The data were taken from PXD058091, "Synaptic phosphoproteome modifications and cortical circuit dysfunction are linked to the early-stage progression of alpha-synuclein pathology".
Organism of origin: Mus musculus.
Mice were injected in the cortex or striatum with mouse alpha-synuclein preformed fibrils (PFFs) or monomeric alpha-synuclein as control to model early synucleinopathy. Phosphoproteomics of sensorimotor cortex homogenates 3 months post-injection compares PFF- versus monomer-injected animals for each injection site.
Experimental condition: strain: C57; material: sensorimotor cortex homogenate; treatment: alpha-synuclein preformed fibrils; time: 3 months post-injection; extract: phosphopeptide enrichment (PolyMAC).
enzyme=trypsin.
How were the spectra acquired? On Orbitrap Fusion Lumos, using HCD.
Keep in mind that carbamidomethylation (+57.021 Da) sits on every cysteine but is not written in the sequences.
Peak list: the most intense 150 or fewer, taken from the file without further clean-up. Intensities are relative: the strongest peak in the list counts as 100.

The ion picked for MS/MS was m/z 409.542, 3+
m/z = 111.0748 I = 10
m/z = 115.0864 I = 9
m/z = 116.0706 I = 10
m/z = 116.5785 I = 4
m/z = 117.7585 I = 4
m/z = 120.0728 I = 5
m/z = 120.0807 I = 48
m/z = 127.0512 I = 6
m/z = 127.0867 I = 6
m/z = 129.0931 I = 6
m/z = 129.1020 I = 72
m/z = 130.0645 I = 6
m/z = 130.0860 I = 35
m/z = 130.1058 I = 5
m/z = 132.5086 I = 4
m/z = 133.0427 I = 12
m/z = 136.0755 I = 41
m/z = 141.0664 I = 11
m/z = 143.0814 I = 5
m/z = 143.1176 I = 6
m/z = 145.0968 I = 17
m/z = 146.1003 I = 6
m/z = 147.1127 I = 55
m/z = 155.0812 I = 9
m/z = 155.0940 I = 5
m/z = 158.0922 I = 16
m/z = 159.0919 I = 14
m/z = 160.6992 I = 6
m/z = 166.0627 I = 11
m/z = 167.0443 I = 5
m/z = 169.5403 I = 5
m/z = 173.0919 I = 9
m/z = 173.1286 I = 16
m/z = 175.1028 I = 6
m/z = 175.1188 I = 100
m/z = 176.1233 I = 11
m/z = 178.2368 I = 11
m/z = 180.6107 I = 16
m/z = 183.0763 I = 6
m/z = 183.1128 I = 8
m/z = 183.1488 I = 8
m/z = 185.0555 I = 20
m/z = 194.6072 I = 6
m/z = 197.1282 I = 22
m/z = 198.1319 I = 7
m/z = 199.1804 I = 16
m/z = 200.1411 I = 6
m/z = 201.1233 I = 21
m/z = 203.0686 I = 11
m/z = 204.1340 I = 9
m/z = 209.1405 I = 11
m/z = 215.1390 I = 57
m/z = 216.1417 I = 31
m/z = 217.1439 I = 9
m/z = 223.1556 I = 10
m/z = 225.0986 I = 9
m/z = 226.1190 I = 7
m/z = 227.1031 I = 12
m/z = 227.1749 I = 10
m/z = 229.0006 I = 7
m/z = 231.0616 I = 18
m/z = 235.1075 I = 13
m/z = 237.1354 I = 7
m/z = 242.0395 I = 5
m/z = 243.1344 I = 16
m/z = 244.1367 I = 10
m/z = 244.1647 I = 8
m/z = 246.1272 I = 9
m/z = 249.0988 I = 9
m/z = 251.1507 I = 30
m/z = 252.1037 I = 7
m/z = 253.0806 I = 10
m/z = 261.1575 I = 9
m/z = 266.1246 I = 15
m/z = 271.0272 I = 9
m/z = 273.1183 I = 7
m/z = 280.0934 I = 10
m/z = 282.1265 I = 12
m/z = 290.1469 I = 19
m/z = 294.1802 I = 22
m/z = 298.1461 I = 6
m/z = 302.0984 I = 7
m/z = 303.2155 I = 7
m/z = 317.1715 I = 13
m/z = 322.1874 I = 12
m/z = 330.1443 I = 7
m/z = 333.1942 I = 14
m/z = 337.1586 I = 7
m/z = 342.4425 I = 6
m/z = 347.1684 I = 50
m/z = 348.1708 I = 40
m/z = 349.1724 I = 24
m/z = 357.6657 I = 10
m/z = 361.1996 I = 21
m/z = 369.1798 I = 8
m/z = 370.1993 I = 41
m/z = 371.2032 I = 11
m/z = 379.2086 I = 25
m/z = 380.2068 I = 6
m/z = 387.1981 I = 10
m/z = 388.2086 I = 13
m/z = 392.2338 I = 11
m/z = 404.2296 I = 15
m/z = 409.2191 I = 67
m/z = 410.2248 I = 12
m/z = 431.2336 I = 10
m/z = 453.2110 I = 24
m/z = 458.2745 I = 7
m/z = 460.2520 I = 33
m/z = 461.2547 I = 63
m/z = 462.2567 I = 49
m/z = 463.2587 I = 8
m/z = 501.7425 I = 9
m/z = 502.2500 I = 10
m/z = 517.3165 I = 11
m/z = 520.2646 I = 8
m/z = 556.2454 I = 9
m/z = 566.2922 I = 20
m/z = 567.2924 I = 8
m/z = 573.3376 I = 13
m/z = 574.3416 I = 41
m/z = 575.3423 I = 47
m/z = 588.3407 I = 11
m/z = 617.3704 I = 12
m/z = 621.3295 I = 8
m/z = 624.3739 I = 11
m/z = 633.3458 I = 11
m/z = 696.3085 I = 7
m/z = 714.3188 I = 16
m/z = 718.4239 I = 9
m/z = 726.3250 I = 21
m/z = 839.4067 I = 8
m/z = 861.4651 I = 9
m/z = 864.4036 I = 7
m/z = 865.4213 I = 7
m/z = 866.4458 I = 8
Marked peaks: imm(C(cam)) at 133.0427, imm(Y) at 136.0755, y(1)-NH3 at 158.0922, y(1) at 175.1188, y(1) iso1 at 176.1233, b(3)²⁺ at 194.6072, a(2) at 223.1556, b(2) at 251.1507, y(2)-NH3 at 273.1183, y(2) at 290.1469, b(3)-H2O at 370.1993, b(3)-H2O iso1 at 371.2032, b(3) at 388.2086, y(3) at 453.2110, y(4) at 566.2922, y(4) iso1 at 567.2924, y(5) at 726.3250, y(6) at 839.4067
Call: HLHLCIYDR - 99%
Modified residues: only the fixed ones | Elemental formula: C54H83N17O14S | Theoretical neutral mass: 1225.6026 Da | Backbone bonds with an ion: 7 of 8 | Observed mass: 1225.604 Da